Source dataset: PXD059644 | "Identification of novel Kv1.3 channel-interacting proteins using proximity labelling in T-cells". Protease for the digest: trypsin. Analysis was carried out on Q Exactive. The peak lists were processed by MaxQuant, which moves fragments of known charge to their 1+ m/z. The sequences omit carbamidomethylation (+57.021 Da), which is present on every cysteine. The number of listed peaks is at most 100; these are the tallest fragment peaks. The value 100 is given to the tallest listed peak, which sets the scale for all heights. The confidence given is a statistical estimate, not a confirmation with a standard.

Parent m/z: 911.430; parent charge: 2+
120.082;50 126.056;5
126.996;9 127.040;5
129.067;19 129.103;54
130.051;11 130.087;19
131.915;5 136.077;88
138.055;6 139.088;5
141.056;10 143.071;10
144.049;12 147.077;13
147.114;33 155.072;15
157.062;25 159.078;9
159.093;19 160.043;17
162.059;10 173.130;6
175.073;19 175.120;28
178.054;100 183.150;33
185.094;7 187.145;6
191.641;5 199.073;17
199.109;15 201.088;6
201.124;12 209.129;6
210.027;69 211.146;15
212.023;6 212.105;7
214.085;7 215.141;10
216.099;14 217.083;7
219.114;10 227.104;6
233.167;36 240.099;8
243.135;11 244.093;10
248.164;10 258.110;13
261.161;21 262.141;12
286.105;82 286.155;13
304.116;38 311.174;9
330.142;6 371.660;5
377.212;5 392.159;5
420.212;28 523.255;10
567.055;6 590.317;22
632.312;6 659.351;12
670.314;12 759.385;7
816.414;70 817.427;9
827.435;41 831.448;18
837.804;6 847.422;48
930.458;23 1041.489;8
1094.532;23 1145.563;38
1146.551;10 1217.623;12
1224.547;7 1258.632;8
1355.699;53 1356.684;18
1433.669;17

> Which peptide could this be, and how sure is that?
SSEYPISQNPEGLSADK
Probability correct: 0.99

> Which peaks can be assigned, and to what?
129.103 = y1-H2O, 130.087 = y1-NH3, 136.077 = imm. Y, 147.077 = a2, 147.114 = y1, 157.062 = b2-H2O, 175.073 = b2, 262.141 = y2, 286.105 = b3-H2O, 304.116 = b3, 330.142 = int SQN, 420.212 = y4, 590.317 = y6, 816.414 = y8, 930.458 = y9, 1041.489 = y10-NH3, 1258.632 = y12, 1355.699 = y13

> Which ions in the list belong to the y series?
y1, y2, y4, y6, y8, y9, y12 and y13.

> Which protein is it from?
Breast cancer type 1 susceptibility protein (BRCA1, P38398), residues 1460 to 1476.